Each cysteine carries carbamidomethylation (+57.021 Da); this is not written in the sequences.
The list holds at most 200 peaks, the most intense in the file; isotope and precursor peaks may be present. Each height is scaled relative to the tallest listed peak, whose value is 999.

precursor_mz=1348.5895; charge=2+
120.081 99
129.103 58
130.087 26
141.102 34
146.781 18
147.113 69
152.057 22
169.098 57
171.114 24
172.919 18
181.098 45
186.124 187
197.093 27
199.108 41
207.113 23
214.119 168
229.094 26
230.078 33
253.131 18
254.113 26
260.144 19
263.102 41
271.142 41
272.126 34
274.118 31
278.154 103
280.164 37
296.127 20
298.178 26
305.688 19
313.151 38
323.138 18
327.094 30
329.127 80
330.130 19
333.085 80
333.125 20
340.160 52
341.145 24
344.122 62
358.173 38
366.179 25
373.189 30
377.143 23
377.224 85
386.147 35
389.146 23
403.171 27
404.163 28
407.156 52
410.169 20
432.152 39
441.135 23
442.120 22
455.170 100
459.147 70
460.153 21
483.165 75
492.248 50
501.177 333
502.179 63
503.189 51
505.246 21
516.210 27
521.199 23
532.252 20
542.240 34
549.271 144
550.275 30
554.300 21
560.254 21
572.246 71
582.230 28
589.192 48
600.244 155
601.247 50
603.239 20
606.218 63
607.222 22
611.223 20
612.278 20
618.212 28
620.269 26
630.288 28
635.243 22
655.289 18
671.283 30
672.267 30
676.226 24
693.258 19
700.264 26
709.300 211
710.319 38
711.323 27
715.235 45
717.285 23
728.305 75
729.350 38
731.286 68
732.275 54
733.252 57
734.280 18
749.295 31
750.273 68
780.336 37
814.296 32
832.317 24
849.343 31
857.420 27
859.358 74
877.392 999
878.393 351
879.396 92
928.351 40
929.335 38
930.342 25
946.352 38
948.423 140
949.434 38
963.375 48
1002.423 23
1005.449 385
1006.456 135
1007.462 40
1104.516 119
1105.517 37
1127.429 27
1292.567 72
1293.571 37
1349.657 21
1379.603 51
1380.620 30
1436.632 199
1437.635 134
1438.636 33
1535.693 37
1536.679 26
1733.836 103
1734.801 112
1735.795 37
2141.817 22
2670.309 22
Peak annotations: 147.11 [y1] | 278.15 [y2] | 377.22 [y3] | 492.25 [y4] | 549.27 [y5] | 709.30 [y6] | 780.34 [y7] | 877.39 [y8] | 948.42 [y9] | 1005.45 [y10] | 1104.52 [y11] | 1292.57 [y13] | 1379.60 [y14] | 1436.63 [y15] | 1535.69 [y16] | 214.12 [b2] | 271.14 [b3] | 358.17 [b4] | 505.25 [b5] | 620.27 [b6] | 963.38 [b9] | 129.10 [y1-H2O] | 130.09 [y1-NH3] | 260.14 [y2-H2O] | 197.09 [b2-NH3] | 253.13 [b3-H2O] | 254.11 [b3-NH3] | 340.16 [b4-H2O] | 341.15 [b4-NH3] | 603.24 [b6-NH3] | 717.29 [b7-NH3] | 946.35 [b9-NH3] | 186.12 [a2] | 141.10 [int AP-CO] | 169.10 [int AP] | 171.11 [int PT-CO] | 181.10 [int PT-H2O] | 199.11 [int PT] | 229.09 [int NN] | 230.08 [int DN] | 263.10 [int FD] | 272.13 [int GDV] | 280.16 [int PTV-H2O] | 298.18 [int PTV] | 329.13 [int PAC] | 333.09 [int CGD] | 333.13 [int GSGM] | 344.12 [int DNN] | 377.14 [int FDN] | 386.15 [int PACG] | 407.16 [int GSFD] | 432.15 [int CGDV] | 459.15 [int DNND] | 501.18 [int PACGD] | 600.24 [int PACGDV] | 120.08 [immonium F] | 330.13 [int PAC 13C] | 460.15 [int DNND 13C] | 502.18 [int PACGD 13C] | 550.28 [y5 13C] | 601.25 [int PACGDV 13C] | 878.39 [y8 13C] | 879.40 [y8 13C2] | 949.43 [y9 13C] | 1006.46 [y10 13C] | 1007.46 [y10 13C2] | 1105.52 [y11 13C] | 1293.57 [y13 13C] | 1437.64 [y15 13C] | 1438.64 [y15 13C2]
Candidate peptides:
1. NVGSFDNNDPTVGSGMVGAPACGDVMK, 0.98
PTMs: only the fixed ones
Calculated mass: 2695.1676 Da
Cleavages seen: 21 of 26
Protein: Iron-sulfur cluster assembly scaffold protein IscU (iscU, B4EZU7)
Residues: 16-42
Taxon: Proteus mirabilis
Observed mass: 2695.164 Da
Order not shown by the fragments: N1-V2, N7-D9, P10-T11, G15-M16

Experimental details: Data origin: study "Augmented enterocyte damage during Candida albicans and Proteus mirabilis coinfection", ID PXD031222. Species in the dataset: Candida albicans and Proteus mirabilis HI4320. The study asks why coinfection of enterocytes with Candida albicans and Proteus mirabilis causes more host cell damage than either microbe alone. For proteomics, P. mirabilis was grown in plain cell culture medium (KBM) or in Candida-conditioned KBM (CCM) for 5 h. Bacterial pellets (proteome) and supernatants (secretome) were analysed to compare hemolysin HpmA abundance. The sample: strain: HI4320; medium: KBM cell culture medium; treatment: none (unconditioned medium); time: 5 h. Digestion enzyme: trypsin. Instrument for these spectra: Q Exactive HF.